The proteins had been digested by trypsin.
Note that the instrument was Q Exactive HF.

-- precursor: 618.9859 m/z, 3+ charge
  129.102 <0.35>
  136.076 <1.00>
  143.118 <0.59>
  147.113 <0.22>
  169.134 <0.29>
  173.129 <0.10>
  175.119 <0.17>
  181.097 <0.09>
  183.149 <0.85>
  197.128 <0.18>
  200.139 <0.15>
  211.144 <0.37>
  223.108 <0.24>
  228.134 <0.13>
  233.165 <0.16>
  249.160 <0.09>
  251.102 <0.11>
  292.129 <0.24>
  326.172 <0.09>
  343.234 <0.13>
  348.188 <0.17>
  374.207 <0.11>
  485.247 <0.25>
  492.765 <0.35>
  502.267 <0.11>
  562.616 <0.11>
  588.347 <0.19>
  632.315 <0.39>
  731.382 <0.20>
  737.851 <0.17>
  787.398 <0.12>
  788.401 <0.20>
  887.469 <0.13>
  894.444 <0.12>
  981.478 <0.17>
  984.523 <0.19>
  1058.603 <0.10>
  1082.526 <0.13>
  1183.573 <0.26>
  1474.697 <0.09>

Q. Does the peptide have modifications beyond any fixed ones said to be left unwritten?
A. None to report.

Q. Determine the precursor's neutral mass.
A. In daltons, 1853.936, from (m/z − 1.00728) × 3.

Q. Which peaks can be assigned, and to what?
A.
| m/z | ion |
|---|---|
| 129.102 | y1-H2O |
| 136.076 | imm. Y |
| 143.118 | a2 |
| 147.113 | y1 |
| 169.134 | internal VP-CO |
| 183.149 | internal PI-CO |
| 197.128 | internal VP |
| 211.144 | internal PI |
| 223.108 | internal SY-CO |
| 251.102 | internal SY |
| 292.129 | internal YQ |
| 348.188 | y3 |
| 374.207 | internal PIY |
| 485.247 | y4 |
| 502.267 | internal PIYQ |
| 632.315 | y5 |
| 731.382 | y6 |
| 737.851 | y12 2+ |
| 894.444 | y7 |
| 981.478 | y8 |
| 1082.526 | y9 |
| 1183.573 | y10 |
| 1474.697 | y12 |

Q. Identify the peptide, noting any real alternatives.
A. AVPIYQTTSYVFHNSK (almost certain)